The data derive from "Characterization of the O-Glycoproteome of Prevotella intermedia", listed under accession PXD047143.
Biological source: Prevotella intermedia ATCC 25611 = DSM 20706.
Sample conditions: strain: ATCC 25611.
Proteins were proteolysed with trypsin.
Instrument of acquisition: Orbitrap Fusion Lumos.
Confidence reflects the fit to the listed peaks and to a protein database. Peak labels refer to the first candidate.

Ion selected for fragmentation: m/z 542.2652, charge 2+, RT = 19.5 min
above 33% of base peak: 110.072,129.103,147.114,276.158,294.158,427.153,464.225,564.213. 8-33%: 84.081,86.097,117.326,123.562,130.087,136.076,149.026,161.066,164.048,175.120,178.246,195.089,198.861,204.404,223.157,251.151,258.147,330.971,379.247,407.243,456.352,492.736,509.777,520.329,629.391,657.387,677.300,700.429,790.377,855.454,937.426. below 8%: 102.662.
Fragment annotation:
mz,ion
147.114,y1+ +K
276.158,y2+ +E
427.153,y3+ +C[+47.9847]
564.213,y4+ +H
677.300,y5+ +L
790.377,y6+ +I
464.225,y7++ +H
492.736,y8++ +G
294.158,b3+ +VGH
407.243,b4+ +I
520.329,b5+ +L
657.387,b6+ +H
937.426,b8+ +C[+47.9847]E
130.087,y1-NH3+
258.147,y2-H2O+
129.103,a2+
379.247,a4+
629.391,a6+
195.089,int. GH
223.157,int. HI-CO
251.151,int. HI
84.081,immonium K-NH3
86.097,immonium L/I
110.072,immonium H
ID: VGHILHC[+47.9847]EK
How sure: probable, 90%
PTMs: trioxidation on C7
Calculated mass: 1082.5179 Da
Share of listed intensity explained: 81%
Bond coverage: 8 of 8
Protein match: Methionine--tRNA ligase (metG, A0A2M8TIC0)
Precursor neutral mass: 1082.516 Da
Order not fixed by the main ion series: none